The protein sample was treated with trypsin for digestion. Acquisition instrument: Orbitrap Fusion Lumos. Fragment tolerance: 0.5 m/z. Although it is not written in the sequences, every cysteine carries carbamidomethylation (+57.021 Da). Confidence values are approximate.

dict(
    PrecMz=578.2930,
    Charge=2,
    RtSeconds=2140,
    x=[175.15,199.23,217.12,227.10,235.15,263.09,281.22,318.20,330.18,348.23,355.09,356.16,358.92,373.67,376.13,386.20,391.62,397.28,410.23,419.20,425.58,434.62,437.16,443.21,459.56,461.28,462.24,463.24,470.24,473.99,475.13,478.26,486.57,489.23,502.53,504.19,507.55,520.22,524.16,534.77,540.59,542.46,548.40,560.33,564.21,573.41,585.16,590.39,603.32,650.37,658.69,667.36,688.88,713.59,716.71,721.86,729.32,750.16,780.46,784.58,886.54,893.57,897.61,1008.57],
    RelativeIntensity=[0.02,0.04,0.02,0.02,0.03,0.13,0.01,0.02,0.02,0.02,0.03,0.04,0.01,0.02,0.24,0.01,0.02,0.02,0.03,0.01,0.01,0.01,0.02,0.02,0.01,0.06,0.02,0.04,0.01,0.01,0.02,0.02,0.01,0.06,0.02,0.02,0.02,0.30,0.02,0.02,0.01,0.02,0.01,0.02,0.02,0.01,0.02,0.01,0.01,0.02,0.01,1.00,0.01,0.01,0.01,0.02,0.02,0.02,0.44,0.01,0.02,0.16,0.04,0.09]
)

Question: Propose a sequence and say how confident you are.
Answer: FDLIFGSNSR
Reliability: almost certain

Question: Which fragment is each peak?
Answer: 235.15 is a2 | 263.09 is b2 | 348.23 is a3 | 376.13 is y3 or b3 | 461.28 is a4 | 463.24 is y4 | 489.23 is b4 | 520.22 is y5 | 667.36 is y6 | 780.46 is y7 | 893.57 is y8 | 1008.57 is y9

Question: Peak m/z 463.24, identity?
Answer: It is y4 at m/z 463.24: the last 4 residues (SNSR), charge 1+.

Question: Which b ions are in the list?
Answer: b2 and b4.